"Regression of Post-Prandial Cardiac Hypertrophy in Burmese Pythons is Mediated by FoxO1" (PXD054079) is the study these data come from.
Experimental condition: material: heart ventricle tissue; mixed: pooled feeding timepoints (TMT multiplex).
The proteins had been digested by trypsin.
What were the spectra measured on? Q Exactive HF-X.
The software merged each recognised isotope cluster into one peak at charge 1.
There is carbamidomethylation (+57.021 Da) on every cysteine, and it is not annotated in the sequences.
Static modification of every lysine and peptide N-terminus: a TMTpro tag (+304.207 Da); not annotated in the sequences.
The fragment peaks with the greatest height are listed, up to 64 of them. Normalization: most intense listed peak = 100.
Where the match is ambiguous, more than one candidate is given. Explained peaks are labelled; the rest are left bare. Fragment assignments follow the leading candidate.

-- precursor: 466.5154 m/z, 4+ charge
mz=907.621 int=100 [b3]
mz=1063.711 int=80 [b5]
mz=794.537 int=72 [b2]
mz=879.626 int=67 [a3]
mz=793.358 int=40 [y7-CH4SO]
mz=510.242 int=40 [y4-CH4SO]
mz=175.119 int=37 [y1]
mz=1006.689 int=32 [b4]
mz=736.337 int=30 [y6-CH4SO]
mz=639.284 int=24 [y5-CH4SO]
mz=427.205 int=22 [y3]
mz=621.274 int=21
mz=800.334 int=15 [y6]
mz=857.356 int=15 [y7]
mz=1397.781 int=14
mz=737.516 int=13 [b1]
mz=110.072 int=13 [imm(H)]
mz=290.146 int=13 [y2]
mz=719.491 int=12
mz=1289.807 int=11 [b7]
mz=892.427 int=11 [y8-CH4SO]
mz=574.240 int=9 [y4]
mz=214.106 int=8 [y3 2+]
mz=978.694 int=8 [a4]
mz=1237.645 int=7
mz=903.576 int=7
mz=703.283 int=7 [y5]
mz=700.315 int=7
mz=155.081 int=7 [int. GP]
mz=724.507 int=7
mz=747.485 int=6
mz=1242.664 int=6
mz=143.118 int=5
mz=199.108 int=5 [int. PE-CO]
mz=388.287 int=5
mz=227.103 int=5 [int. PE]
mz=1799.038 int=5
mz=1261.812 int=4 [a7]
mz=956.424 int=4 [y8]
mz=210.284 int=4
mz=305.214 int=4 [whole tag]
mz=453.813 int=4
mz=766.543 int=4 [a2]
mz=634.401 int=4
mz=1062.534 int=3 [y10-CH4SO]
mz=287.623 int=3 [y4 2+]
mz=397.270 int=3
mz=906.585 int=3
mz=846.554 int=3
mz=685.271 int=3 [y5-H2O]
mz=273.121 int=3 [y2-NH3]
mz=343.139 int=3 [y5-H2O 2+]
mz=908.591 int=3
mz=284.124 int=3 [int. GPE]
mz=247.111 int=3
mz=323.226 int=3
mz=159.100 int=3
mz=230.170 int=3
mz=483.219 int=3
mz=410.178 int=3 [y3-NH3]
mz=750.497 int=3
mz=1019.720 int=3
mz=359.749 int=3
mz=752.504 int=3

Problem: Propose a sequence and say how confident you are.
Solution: KGIVGPEM(+15.99)HDR
Confidence: firm, 99%

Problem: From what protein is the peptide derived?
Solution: Plectin isoform X1 (LOC103048428, A0A9F3QTW4), residues 3759 to 3769.

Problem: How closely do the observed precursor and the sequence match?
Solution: The expected m/z is 466.5155, making the error -0.2 ppm.